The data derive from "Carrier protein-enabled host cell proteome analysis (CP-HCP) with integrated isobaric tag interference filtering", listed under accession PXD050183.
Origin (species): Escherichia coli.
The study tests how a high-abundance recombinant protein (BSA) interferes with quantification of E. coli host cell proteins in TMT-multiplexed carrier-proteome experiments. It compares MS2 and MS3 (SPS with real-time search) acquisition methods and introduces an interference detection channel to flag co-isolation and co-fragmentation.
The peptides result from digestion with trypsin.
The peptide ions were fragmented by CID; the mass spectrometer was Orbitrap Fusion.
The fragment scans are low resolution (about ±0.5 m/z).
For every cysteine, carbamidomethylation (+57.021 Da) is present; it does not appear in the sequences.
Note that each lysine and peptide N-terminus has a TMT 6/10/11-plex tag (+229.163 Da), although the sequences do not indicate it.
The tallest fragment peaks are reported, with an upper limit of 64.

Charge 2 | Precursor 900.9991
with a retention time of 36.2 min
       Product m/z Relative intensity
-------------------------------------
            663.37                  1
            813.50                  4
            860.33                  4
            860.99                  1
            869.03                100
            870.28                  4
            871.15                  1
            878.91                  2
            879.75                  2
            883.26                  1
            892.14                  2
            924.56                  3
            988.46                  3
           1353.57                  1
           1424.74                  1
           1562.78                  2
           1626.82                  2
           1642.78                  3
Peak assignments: 813.50 [y7], 1424.74 [y13], 988.46 [b7], 1626.82 [b13], 892.14 [p-H2O++]
Matches:
  M[+15.9949]ANQANIPVITLDR - 0.90
PTMs: oxidation on M1 | Molecular formula: C74[13C]4H134N21[15N]O24S | Monoisotopic mass: 1799.9767 Da | Matched intensity: 8% | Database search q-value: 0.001 | Source protein: Ribose import binding protein RbsB (rbsB, P02925) | Position in protein: 102-115 | Taxon: Escherichia coli | Observed mass: 1799.984 Da